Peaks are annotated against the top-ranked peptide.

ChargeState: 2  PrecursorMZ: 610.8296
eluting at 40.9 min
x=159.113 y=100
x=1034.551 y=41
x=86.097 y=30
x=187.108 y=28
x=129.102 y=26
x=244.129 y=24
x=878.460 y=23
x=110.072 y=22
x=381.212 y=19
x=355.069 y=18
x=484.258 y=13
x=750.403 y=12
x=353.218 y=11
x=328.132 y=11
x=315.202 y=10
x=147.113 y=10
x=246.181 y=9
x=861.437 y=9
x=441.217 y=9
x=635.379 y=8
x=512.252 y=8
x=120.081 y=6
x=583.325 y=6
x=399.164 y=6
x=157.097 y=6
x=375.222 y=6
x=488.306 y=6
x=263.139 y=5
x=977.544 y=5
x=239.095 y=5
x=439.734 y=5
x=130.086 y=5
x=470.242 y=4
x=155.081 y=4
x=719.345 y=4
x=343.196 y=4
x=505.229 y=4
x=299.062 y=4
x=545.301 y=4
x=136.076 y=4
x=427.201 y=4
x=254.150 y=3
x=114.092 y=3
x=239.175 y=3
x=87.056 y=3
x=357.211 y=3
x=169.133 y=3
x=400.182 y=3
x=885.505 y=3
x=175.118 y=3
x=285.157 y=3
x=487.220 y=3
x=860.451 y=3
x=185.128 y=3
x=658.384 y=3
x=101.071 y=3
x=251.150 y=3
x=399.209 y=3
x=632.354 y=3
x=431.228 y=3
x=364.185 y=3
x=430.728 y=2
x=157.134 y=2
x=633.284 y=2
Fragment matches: {"imm L/I": 86.10, "imm Q": 101.07, "imm F": 120.08, "y1-H2O": 129.10, "y1-NH3": 130.09, "y1": 147.11, "internal VG": 157.10, "a2": 159.11, "b2": 187.11, "b3": 244.13, "y2": 246.18, "internal GVQ": 285.16, "a4": 315.20, "b4": 343.20, "y3-H2O": 357.21, "y3": 375.22, "internal GVQD": 400.18, "y7-H2O(2+)": 430.73, "y7-H2O(2+)+i": 431.23, "y7(2+)": 439.73, "y4": 488.31, "internal DFLE": 505.23, "y5": 635.38, "y6": 750.40, "y7-H2O": 860.45, "y7-NH3": 861.44, "y7": 878.46, "y9": 1034.55}
Likeliest peptide: SVGVQDFLEVK, 99%
Precursor mass error: -0.2 ppm
Intensity explained: 65%
Cleavages seen: 9 of 10
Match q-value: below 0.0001
Neutral mass: 1219.645 Da
Order not shown by the fragments: S1-V2

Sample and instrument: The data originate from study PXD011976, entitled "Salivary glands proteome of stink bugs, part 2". Sample organism: Nezara viridula. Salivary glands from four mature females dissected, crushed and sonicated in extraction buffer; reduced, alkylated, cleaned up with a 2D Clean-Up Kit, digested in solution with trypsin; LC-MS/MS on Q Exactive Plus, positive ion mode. Sample conditions: material: salivary glands; sex and stage: mature female; extract: soluble protein extract, trypsin digest. Proteins were proteolysed with trypsin. Measurements were performed with Q Exactive Plus as the instrument.